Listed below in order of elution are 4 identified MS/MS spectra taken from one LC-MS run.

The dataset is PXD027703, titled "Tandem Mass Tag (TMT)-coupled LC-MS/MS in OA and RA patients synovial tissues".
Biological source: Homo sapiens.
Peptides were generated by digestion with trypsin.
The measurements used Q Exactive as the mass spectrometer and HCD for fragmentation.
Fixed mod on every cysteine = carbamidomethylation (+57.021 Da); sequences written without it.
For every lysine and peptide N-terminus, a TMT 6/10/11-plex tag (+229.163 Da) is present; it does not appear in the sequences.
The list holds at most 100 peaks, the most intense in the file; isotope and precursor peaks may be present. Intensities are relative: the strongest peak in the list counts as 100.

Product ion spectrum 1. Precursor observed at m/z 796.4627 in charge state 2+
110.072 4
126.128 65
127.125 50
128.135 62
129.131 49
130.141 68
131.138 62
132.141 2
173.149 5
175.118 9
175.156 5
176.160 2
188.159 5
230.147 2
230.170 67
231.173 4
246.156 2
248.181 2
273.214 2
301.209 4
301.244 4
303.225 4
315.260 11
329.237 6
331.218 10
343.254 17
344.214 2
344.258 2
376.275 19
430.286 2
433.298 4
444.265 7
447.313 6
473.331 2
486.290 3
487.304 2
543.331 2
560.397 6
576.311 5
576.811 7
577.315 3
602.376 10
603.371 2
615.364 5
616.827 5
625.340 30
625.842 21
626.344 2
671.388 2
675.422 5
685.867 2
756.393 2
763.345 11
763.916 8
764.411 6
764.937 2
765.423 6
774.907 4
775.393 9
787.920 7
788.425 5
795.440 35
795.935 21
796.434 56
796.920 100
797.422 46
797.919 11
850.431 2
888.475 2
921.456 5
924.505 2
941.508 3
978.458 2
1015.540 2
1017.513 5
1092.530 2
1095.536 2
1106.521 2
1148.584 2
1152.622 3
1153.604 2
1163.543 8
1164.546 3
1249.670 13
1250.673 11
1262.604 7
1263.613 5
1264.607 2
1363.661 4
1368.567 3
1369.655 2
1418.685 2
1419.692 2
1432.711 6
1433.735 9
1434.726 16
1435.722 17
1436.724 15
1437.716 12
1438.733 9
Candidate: LPPNHEDLAK (confident)
Modifications: only the fixed ones
Calculated monoisotopic mass: 1590.9135 Da
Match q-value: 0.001
Species: Homo sapiens
Neutral mass: 1590.911 Da
Fragment assignments:
376.275 y1
447.313 y2
560.397 y3
675.422 y4
1152.622 y8
576.811 y8^2+
1249.670 y9
625.340 y9^2+
343.254 b1
430.286 y2-17
924.505 y6-17
616.827 y9-17^2+
315.260 a1
110.072 imm. H
230.170 cleaved tag
126.128 tag reporter
127.125 tag reporter
128.135 tag reporter
129.131 tag reporter
130.141 tag reporter
131.138 tag reporter
132.141 tag reporter isotope
231.173 cleaved tag isotope
344.258 b1 isotope
577.315 y8^2+ isotope
625.842 y9^2+ isotope
626.344 y9^2+ 2nd isotope
1250.673 y9 isotope
Probably co-isolated: TVGQCLETTAQR/2 at m/z 796.91, with y1 175.118, b3 487.304, y5 576.311, b4 615.364, b5 775.393, b6 888.475, y8 978.458, y9 1106.521, y10 1163.543

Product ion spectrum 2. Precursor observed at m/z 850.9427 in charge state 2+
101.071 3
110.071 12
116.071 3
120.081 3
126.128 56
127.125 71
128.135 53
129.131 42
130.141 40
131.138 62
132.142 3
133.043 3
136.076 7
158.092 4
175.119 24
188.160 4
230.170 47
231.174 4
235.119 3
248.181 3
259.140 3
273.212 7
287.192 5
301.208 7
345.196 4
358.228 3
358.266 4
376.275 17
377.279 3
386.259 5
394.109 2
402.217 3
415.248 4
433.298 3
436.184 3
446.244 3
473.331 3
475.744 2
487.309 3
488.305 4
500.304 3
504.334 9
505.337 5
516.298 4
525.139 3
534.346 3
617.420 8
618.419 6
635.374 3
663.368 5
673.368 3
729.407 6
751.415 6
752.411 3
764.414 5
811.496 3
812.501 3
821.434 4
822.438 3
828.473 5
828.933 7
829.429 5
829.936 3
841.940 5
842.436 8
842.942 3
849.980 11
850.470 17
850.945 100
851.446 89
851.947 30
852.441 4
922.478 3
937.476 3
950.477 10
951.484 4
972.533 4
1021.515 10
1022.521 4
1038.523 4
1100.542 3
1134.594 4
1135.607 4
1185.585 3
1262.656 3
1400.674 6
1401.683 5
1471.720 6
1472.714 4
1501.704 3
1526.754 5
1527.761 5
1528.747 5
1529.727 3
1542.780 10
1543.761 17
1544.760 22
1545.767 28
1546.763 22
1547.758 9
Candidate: GVNTGAVGSYIYDR (confident)
Modifications: only the fixed ones
Calculated monoisotopic mass: 1699.8732 Da
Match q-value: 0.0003
Species: Homo sapiens
Neutral mass: 1699.871 Da
Fragment assignments:
175.119 y1
1100.542 y10
287.192 b1
386.259 b2
500.304 b3
729.407 b6
828.473 b7
972.533 b9
1135.607 b10
1526.754 b13
158.092 y1-17
436.184 y3-17
358.266 a2
841.940 precursor-18^2+
842.436 precursor-17^2+
850.945 precursor^2+
136.076 imm. Y
230.170 cleaved tag
126.128 tag reporter
127.125 tag reporter
128.135 tag reporter
129.131 tag reporter
130.141 tag reporter
131.138 tag reporter
132.142 tag reporter isotope
231.174 cleaved tag isotope
842.942 precursor-17^2+ isotope
851.446 precursor^2+ isotope
851.947 precursor^2+ 2nd isotope
1527.761 b13 isotope

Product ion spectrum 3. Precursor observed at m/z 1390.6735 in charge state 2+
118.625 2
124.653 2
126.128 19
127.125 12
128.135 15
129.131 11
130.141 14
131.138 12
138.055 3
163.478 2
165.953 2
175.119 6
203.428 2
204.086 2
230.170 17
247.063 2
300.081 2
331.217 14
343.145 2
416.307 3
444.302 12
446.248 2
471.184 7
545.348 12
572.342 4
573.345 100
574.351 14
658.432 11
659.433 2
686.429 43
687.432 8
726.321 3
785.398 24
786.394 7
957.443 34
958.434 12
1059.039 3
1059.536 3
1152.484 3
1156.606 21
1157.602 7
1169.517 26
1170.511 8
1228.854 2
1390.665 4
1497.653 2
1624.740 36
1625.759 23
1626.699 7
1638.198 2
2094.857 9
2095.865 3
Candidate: TLEIPGNSDPNMIPDGDFNSYVR (fairly confident)
Modifications: only the fixed ones
Calculated monoisotopic mass: 2779.3326 Da
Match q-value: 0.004
Neutral mass: 2779.332 Da
Fragment assignments:
175.119 y1
785.398 y6
957.443 y8
1169.517 y10
1624.740 y14
331.217 b1
444.302 b2
573.345 b3
686.429 b4
1156.606 b9
416.307 a2
545.348 a3
658.432 a4
1390.665 precursor^2+
343.145 int(PNM)
471.184 int(PGNSD)
230.170 cleaved tag
126.128 tag reporter
127.125 tag reporter
128.135 tag reporter
129.131 tag reporter
130.141 tag reporter
131.138 tag reporter
574.351 b3 isotope
659.433 a4 isotope
687.432 b4 isotope
1157.602 b9 isotope
1170.511 y10 isotope

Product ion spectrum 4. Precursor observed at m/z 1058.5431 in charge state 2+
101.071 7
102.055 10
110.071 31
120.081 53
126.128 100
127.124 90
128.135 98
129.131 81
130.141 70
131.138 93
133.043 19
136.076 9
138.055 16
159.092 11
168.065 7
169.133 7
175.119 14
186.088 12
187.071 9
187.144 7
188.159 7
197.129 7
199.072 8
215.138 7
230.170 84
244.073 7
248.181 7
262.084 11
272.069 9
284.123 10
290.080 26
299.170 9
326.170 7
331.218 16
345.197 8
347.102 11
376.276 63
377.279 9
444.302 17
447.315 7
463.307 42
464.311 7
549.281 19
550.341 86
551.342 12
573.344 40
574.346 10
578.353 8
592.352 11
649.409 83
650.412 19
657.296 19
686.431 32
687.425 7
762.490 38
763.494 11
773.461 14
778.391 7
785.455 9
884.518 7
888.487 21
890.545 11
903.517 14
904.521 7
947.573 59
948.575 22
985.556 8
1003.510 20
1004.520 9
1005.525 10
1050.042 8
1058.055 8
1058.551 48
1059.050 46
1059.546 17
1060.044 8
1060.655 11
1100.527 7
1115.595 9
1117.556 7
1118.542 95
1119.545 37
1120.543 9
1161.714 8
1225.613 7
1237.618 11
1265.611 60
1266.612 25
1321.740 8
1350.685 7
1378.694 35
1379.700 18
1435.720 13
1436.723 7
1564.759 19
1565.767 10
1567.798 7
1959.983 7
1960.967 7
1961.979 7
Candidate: GFDQTINLILDESHER (fairly confident)
Modifications: only the fixed ones
Calculated monoisotopic mass: 2115.0799 Da
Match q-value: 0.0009
Species: Homo sapiens
Neutral mass: 2115.072 Da
Fragment assignments:
175.119 y1
657.296 y5
1225.613 y10
1567.798 y13
549.281 b3
778.391 b5
1005.525 b7
1050.042 precursor-17^2+
1058.551 precursor^2+
101.071 imm. Q
102.055 imm. E
110.071 imm. H
120.081 imm. F
230.170 cleaved tag
126.128 tag reporter
127.124 tag reporter
128.135 tag reporter
129.131 tag reporter
130.141 tag reporter
131.138 tag reporter
1059.050 precursor^2+ isotope
1059.546 precursor^2+ 2nd isotope
1060.044 precursor^2+ 3rd isotope